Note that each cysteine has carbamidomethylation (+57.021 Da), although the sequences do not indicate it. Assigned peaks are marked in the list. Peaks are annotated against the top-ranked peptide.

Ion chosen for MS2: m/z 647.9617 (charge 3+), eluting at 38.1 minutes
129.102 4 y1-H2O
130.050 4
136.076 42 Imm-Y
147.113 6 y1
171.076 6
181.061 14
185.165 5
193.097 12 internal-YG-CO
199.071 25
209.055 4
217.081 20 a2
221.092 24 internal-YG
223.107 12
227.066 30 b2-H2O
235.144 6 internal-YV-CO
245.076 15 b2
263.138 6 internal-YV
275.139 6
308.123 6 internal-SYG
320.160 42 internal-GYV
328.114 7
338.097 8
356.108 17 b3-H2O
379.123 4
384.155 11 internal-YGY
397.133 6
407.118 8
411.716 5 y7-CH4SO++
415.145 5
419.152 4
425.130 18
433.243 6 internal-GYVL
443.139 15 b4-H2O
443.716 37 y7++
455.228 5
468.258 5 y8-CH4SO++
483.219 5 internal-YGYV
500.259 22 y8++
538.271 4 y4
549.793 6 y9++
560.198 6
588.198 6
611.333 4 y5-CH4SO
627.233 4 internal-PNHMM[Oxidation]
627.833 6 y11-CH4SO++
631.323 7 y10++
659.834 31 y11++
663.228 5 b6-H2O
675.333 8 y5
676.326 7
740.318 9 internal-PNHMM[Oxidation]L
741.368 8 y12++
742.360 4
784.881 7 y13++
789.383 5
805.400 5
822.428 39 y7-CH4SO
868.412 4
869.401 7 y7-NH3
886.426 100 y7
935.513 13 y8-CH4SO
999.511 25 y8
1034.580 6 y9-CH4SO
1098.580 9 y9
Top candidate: EDESYGYVLPNHMM[Oxidation]LK
Reliability: 65%
Alternative assignments: EDESYGYVLPNHM[Oxidation]MLK [35%]
The peaks do not settle the modification site.
Species: Homo sapiens
Measured neutral mass: 1940.863 Da

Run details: Source species: Homo sapiens. Proteins were digested with trypsin. Fragmented by HCD.